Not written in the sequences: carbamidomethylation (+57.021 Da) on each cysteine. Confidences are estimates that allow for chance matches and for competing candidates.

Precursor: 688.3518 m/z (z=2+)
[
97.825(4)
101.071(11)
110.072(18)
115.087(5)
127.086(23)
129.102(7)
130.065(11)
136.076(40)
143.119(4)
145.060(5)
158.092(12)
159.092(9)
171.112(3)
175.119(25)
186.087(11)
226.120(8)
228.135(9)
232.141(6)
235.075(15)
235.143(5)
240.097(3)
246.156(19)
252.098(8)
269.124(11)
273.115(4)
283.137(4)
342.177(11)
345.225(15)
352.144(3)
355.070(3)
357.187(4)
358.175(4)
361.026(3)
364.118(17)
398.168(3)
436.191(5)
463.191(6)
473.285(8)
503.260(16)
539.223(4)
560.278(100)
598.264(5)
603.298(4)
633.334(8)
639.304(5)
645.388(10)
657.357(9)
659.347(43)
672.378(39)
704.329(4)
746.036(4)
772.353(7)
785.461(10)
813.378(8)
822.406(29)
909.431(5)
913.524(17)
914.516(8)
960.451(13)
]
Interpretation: M[+15.9949]SEVQIAQAGIGR [99%]
Elemental formula: C56H98N18O20S
Calculated mass: 1374.6925 Da
Precursor error: -2.5 ppm
Explained intensity: 27%
Backbone bonds with an ion: 9 of 12
Measured neutral mass: 1374.689 Da
Labelled peaks:
[
97.825(4) (?)
101.071(11) (Q immonium)
110.072(18) (?)
115.087(5) (?)
127.086(23) (?)
129.102(7) (?)
130.065(11) (?)
136.076(40) (?)
143.119(4) (?)
145.060(5) (?)
158.092(12) (y1-NH3)
159.092(9) (?)
171.112(3) (?)
175.119(25) (y1)
186.087(11) (?)
226.120(8) (?)
228.135(9) (GIG internal)
232.141(6) (y2)
235.075(15) (b2)
235.143(5) (?)
240.097(3) (?)
246.156(19) (?)
252.098(8) (?)
269.124(11) (?)
273.115(4) (?)
283.137(4) (?)
342.177(11) (?)
345.225(15) (y3)
352.144(3) (?)
355.070(3) (?)
357.187(4) (?)
358.175(4) (?)
361.026(3) (?)
364.118(17) (b3)
398.168(3) (?)
436.191(5) (?)
463.191(6) (b4)
473.285(8) (y5)
503.260(16) (?)
539.223(4) (?)
560.278(100) (?)
598.264(5) (?)
603.298(4) (?)
633.334(8) (?)
639.304(5) (?)
645.388(10) (?)
657.357(9) (?)
659.347(43) (?)
672.378(39) (y7)
704.329(4) (b6)
746.036(4) (?)
772.353(7) (?)
785.461(10) (y8)
813.378(8) (?)
822.406(29) (?)
909.431(5) (?)
913.524(17) (y9)
914.516(8) (?)
960.451(13) (?)
]

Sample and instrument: The specimen is from Pseudomonas aeruginosa BWHPSA046. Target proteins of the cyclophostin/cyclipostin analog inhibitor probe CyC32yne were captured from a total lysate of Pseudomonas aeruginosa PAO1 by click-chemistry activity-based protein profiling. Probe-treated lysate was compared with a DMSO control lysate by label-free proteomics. Sample conditions: strain: PAO1; material: total cell lysate; extract: streptavidin enrichment of desthiobiotin-clicked proteins. The proteins had been digested by trypsin. For these measurements the instrument was Q Exactive Plus. Fragments with a clear isotope pattern were recalculated as singly charged ions.